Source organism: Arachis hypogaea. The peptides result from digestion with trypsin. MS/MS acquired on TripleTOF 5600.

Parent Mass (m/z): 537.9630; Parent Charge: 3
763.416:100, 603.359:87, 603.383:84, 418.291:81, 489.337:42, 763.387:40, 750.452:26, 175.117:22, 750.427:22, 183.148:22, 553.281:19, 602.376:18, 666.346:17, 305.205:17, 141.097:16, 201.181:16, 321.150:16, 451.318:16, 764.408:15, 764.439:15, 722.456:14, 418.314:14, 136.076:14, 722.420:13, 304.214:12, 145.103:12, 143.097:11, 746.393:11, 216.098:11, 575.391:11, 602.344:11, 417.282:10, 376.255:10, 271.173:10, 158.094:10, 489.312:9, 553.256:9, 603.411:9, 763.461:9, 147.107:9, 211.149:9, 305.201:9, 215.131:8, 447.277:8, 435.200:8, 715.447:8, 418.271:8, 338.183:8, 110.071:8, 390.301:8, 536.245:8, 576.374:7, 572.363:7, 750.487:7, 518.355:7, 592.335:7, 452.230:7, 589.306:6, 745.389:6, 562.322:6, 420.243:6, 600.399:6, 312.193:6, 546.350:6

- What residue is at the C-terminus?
  Arginine (R)

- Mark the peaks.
  175.117 [y1+ +R] | 338.183 [y2+ +Y] | 452.230 [y3+ +N] | 553.281 [y4+ +T] | 666.346 [y5+ +L] | 763.416 [y6+ +P] | 418.291 [b1+ +[iTRAQ8plex]-L] | 489.337 [b2+ +A] | 603.383 [b3+ +N] | 750.452 [b4+ +F] | 158.094 [y1-NH3+] | 321.150 [y2-NH3+] | 435.200 [y3-NH3+] | 536.245 [y4-NH3+] | 745.389 [y6-H2O+] | 746.393 [y6-NH3+] | 589.306 [y10-NH3++] | 390.301 [a1+] | 575.391 [a3+] | 722.456 [a4+] | 216.098 [TN internal] | 312.193 [PLT internal] | 136.076 [imm(Y)]

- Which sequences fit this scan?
  [iTRAQ8plex]-LANFVPLTNYR (prob. 99%)

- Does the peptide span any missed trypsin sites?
  Zero.

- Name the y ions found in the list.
  y1, y2, y3, y4, y5 and y6.

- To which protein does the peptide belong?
  Tripeptidyl-peptidase 2 (Ahy_A09g042494, A0A445BG52), residues 330 to 340 (shared; other genes: 2).